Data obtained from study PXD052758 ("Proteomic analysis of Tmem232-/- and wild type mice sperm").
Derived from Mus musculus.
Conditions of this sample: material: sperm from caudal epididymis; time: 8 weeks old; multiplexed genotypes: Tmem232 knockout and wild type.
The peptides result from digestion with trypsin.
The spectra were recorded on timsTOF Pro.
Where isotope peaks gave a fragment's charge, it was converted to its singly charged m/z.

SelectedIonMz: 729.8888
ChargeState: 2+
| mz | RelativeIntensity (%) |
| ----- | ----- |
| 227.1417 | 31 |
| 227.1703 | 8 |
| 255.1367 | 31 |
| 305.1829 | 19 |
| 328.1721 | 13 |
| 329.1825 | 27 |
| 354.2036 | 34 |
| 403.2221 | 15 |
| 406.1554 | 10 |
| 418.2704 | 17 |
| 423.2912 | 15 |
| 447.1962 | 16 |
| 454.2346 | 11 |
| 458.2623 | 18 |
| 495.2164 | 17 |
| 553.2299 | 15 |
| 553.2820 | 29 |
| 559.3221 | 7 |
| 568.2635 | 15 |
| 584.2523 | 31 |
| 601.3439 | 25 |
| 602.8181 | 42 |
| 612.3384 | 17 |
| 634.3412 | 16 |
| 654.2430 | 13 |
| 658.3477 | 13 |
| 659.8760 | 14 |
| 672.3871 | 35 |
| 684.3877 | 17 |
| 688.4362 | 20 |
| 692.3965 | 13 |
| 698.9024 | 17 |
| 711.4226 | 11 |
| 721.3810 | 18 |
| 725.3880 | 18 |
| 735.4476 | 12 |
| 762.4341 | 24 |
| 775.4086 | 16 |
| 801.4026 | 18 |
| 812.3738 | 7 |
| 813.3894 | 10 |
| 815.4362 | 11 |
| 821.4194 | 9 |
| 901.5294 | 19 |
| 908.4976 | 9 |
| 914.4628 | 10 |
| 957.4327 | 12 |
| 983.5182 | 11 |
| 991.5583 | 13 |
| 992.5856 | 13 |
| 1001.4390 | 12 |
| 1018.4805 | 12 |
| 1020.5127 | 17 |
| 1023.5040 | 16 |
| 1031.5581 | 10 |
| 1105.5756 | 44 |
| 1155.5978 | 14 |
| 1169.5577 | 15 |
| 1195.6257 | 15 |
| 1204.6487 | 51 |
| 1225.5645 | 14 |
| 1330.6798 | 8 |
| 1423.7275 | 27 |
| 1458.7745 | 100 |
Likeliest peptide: [Delta:H(2)C(2)]-DLVDDLKSELTGK
Certainty: 85%
Modified residues: an acetaldehyde adduct on the N-terminus; Cleavages seen: 7 of 12; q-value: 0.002; Protein: Annexin A5 (Anxa5, P48036); Location: 62-74; Protein's organism: Mus musculus; Measured neutral mass: 1457.763 Da
Fragment assignments: a2 227.1417, b2 255.1367, y3 305.1829, b3 354.2036, y4 418.2704, int(LKSE) 458.2623, y10^2 553.2820, b5 584.2523, y11^2 602.8181, y6 634.3412, precursor-NH3^2 721.3810, y7 762.4341, b9-H2O 1023.5040, y10 1105.5756, y11 1204.6487, precursor 1458.7745